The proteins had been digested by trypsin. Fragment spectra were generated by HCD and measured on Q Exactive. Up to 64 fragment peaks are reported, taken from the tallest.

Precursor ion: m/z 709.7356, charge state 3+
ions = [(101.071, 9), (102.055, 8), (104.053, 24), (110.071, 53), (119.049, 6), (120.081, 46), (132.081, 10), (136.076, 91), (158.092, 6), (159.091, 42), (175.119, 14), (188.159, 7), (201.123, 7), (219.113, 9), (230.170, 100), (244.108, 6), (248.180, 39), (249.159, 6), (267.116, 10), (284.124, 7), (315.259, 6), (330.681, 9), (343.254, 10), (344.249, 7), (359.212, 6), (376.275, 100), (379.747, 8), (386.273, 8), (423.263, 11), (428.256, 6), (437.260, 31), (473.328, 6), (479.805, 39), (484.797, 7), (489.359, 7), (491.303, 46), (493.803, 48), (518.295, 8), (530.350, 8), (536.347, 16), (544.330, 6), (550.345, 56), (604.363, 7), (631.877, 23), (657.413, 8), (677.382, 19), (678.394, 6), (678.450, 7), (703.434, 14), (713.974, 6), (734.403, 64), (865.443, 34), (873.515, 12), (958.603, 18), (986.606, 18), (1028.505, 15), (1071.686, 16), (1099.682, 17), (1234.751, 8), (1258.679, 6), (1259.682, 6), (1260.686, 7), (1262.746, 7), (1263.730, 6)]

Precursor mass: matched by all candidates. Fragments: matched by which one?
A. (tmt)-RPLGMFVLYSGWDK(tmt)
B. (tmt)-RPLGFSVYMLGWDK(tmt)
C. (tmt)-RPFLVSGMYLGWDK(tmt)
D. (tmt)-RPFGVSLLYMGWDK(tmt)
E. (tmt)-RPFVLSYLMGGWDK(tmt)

It is D, (tmt)-RPFGVSLLYMGWDK(tmt). b and y ions with a match: 5 for A, 7 for B, 7 for C, 15 for D and 5 for E.

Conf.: 0.99
Identified fragments: 376.275 y1, 491.303 y2, 677.382 y3, 734.403 y4, 865.443 y5, 1028.505 y6, 386.273 b1, 873.515 b6, 437.260 b6++, 986.606 b7, 493.803 b7++, 1099.682 b8, 550.345 b8++, 1262.746 b9, 631.877 b9++, 330.681 y3-NH3++, 428.256 b6-H2O++, 484.797 b7-H2O++, 958.603 a7, 1071.686 a8, 1234.751 a9, 201.123 internal-SL, 244.108 internal-GW, 104.053 imm M, 120.081 imm F, 136.076 imm Y, 159.091 imm W, 230.170 intact tag